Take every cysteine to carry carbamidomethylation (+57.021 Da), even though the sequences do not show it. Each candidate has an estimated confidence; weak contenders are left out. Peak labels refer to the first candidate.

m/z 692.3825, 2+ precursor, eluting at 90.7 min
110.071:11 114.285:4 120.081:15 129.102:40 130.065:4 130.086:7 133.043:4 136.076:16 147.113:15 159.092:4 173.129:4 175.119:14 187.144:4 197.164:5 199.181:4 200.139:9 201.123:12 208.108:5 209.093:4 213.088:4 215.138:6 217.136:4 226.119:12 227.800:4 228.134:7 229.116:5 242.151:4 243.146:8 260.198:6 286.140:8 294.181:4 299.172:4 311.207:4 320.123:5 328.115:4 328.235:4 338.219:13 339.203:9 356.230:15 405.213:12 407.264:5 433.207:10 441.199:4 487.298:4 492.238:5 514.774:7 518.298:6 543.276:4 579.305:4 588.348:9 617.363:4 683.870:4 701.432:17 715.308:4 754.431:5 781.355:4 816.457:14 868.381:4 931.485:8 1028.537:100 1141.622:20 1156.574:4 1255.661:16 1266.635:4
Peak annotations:
* 175.119 = y1
* 487.298 = y5
* 588.348 = y6
* 701.432 = y7
* 816.457 = y8
* 931.485 = y9
* 1028.537 = y10
* 514.774 = y10 2+
* 1141.622 = y11
* 1255.661 = y12
* 243.146 = b2
* 356.230 = b3
* 226.119 = b2-NH3
* 338.219 = b3-H2O
* 339.203 = b3-NH3
* 328.235 = a3
* 683.870 = precursor-NH3 2+
* 187.144 = int. IT-CO
* 200.139 = int. NL-CO
* 201.123 = int. DI-CO
* 213.088 = int. PD
* 215.138 = int. IT
* 228.134 = int. NL
* 229.116 = int. DI
* 242.151 = int. ALG
* 328.115 = int. PDD
* 441.199 = int. LPDD
Possible identities:
* KNLPDDITAALGR, 0.99
PTMs: none | Theoretical neutral mass: 1382.7518 Da | Mass error: -1.0 ppm | Share of listed intensity explained: 57% | Cleavages seen: 9 of 12 | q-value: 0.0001 | Organism: Mus musculus | Order taken from the database: A9-G12
Another precursor seems to contribute: VVTLQGQIIEQSGTMSGGGSK (3+, m/z 693.03): y1 147.113, y5 405.213, y6 492.238, y9 781.355, y10 868.381

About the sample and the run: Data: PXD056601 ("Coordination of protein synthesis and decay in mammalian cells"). Species: Mus musculus. The sample was digested using trypsin. Instrument: Orbitrap Exploris 480 (fragmentation by HCD).